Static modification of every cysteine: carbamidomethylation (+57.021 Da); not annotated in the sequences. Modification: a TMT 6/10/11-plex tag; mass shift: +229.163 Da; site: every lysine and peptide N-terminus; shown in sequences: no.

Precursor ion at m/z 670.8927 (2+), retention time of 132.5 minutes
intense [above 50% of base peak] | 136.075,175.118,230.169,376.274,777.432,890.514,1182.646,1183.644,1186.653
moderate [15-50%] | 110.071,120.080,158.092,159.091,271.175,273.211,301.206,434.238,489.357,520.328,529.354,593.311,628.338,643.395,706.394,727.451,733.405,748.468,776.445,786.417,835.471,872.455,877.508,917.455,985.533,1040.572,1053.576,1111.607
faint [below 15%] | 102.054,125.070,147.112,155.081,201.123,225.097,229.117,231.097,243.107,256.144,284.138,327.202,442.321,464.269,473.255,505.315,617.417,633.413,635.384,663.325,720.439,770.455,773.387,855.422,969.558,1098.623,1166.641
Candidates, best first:
- AYELALYLR 99%
Modifications: only the fixed ones
Elemental formula: C61[13C]4H102N13[15N]O16
Calculated monoisotopic mass: 1339.7703 Da
Mass error: +0.4 ppm
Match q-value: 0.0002
Species: Felis catus
Precursor neutral mass: 1339.771 Da
Order taken from the database: none
Ions assigned: 175.118 (y1), 635.384 (y5), 748.468 (y6), 877.508 (y7), 1040.572 (y8), 301.206 (b1), 464.269 (b2), 593.311 (b3), 706.394 (b4), 777.432 (b5), 890.514 (b6), 1053.576 (b7), 158.092 (y1-NH3), 271.175 (y2-NH3), 434.238 (y3-NH3), 273.211 (a1), 102.054 (E immonium), 136.075 (Y immonium), 230.169 (tag ion)

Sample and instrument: The biological material was derived from Felis catus. Conditions of this sample: material: kidney cortex. The digestion used trypsin. Which instrument? Orbitrap Fusion Lumos.